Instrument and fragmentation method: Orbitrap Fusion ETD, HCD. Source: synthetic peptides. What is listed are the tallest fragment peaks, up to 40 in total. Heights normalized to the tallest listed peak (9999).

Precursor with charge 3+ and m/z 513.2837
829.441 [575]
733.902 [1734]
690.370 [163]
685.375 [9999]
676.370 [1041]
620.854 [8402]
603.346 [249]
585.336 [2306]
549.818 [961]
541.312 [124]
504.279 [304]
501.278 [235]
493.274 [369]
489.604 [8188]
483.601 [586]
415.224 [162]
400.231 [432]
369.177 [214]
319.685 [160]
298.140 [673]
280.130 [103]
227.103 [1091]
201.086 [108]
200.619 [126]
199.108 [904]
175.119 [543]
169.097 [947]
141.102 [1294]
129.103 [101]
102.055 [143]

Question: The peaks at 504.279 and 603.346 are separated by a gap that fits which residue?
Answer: Taking the difference yields 99.067, in agreement with valine (V), residue mass 99.068.

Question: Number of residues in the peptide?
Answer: The peptide is 14 residues long.

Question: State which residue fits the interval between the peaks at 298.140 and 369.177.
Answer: A difference of 71.037 is observed; it matches alanine (A), residue mass 71.037.

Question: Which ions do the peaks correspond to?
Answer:
y1 +R: 175.119
y4 +SLE: 504.279
y5 +V: 603.346
y7 +PE: 829.441
y7^2: 415.224
y8^2 +R: 493.274
y9^2 +L: 549.818
y10^2 +A: 585.336
y11^2 +A: 620.854
y12^2 +E: 685.375
y13^2 +P: 733.902
y13^3: 489.604
b2 +AP: 169.097
b3 +E: 298.140
b4 +A: 369.177
y12-H2O^2: 676.370
b3-H2O: 280.130
a2: 141.102
internal PE-CO: 199.108
internal EA: 201.086
internal PE: 227.103
imm E: 102.055

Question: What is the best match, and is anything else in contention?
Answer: APEAALRPEVSLER 99%